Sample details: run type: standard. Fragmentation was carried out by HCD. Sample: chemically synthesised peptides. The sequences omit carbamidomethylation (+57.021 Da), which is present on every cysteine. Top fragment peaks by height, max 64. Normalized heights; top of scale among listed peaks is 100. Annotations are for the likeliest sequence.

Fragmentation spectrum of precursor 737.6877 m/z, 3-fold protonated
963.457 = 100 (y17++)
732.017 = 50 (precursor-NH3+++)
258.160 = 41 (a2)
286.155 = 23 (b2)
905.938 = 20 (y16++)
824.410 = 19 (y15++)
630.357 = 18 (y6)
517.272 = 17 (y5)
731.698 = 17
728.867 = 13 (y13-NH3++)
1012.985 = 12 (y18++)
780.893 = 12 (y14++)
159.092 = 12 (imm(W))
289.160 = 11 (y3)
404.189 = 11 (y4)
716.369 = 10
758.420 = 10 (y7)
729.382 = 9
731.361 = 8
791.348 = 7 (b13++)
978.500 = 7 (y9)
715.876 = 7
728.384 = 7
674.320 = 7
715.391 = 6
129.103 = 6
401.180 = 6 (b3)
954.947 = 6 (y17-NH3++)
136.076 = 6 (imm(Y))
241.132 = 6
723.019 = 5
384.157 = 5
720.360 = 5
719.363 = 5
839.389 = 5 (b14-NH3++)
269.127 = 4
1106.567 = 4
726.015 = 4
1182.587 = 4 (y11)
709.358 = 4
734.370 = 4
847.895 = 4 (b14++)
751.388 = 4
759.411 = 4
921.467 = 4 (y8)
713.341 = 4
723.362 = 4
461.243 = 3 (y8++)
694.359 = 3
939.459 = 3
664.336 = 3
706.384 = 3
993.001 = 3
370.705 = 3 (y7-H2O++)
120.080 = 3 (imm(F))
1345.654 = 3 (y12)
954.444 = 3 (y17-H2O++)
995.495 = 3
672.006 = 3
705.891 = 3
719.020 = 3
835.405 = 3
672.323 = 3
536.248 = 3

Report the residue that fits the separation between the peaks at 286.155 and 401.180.
The spacing of 115.025 matches aspartate (D), whose residue mass is 115.027.

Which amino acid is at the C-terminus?
The residue is arginine (R).

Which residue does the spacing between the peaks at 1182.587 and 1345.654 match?
gap=163.067; residue=tyrosine (Y); residue mass=163.063

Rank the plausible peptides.
WVDYSSKYGFGYQLLDGGR
Estimated confidence: secure, 99%

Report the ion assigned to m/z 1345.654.
Peak m/z 1345.654 -> y12: the last 12 residues (YGFGYQLLDGGR), charge 1+.